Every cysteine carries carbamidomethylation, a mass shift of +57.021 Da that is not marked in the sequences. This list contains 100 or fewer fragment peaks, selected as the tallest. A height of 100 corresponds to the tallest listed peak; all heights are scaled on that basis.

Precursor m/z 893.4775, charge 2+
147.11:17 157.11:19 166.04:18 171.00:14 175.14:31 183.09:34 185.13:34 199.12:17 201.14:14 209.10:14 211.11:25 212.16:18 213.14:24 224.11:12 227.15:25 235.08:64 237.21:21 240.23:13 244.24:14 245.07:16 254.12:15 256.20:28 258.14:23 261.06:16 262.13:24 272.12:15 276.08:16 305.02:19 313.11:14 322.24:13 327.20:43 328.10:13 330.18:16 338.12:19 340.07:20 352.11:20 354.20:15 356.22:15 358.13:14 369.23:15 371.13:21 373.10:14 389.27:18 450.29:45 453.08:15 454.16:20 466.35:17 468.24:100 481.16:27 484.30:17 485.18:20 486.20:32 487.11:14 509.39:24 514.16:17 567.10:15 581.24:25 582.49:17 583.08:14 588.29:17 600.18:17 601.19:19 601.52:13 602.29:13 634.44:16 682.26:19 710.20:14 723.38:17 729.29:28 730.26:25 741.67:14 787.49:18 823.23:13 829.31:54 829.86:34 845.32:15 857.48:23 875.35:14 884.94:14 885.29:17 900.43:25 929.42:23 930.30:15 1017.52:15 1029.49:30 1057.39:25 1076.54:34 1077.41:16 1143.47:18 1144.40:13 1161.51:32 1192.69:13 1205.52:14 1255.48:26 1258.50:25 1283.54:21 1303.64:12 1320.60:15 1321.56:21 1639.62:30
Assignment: VLPRDEFAESRPLEK
How sure: 99%
Not ruled out: nothing close
Molecular formula: C79H128N22O25
Calculated monoisotopic mass: 1784.9421 Da
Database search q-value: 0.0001
Protein match: Probable acrylyl-CoA reductase AcuI (acuI, P26646)
Protein positions: 195-209
Protein's organism: Escherichia coli
Measured neutral mass: 1784.940 Da
What each peak is: 147.11 y1 | 185.13 a2 | 213.14 b2 | 276.08 y2 | 371.13 y3-H2O | 389.27 y3 | 466.35 b4 | 486.20 y4 | 487.11 y4 iso1 | 581.24 b5 | 682.26 a6 | 710.20 b6 | 729.29 y6 | 787.49 y13 2+ | 857.48 b7 | 900.43 a8 | 929.42 y8 | 930.30 y8 iso1 | 1057.39 b9 | 1076.54 y9 | 1077.41 y9 iso1 | 1205.52 y10 | 1283.54 b11-NH3 | 1320.60 y11 | 1639.62 b14

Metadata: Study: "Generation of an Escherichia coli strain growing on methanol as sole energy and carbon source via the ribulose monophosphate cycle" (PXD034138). Organism: Escherichia coli. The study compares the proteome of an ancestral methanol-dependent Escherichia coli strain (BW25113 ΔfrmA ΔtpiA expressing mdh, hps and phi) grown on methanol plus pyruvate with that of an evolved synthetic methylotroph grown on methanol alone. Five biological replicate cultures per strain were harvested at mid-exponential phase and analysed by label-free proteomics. Conditions of this sample: material: cells. Cleavage enzyme: trypsin. Acquired on Orbitrap Fusion Lumos. The fragment scans are low resolution (about ±0.5 m/z).